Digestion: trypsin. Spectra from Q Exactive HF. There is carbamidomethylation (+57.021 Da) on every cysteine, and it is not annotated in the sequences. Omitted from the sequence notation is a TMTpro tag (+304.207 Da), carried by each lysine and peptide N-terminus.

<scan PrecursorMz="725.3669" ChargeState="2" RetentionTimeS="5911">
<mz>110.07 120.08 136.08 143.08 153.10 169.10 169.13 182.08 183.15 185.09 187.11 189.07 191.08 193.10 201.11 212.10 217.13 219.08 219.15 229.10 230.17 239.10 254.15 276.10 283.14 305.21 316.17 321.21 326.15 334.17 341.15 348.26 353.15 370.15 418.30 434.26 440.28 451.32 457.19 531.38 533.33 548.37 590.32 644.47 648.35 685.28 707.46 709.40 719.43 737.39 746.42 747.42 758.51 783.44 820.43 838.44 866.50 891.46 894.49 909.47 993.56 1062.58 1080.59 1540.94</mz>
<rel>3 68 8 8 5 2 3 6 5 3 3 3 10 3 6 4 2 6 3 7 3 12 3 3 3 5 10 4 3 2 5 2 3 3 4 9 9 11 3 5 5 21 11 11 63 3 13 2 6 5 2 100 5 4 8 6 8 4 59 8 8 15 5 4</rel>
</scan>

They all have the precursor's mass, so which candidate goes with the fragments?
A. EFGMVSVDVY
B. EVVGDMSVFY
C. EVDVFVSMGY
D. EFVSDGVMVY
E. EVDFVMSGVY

Which one? C, EVDVFVSMGY.

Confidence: 99%
Peaks accounted for: 747.42 = b4, 120.08 = immonium F, 648.35 = b3, 894.49 = b5, 1062.58 = b7-H2O, 239.10 = y2, 316.17 = int(FVS-H2O), 191.08 = int(SM-CO), 434.26 = b1, 866.50 = a5, 993.56 = b6, 136.08 = immonium Y, 182.08 = y1, 219.08 = int(SM), 719.43 = a4, 533.33 = b2, 1080.59 = b7, 305.21 = cleaved tag, 187.11 = int(VS), 370.15 = y3, 189.07 = int(MG), 276.10 = int(SMG), 334.17 = int(FVS), 169.10 = int(VS-H2O)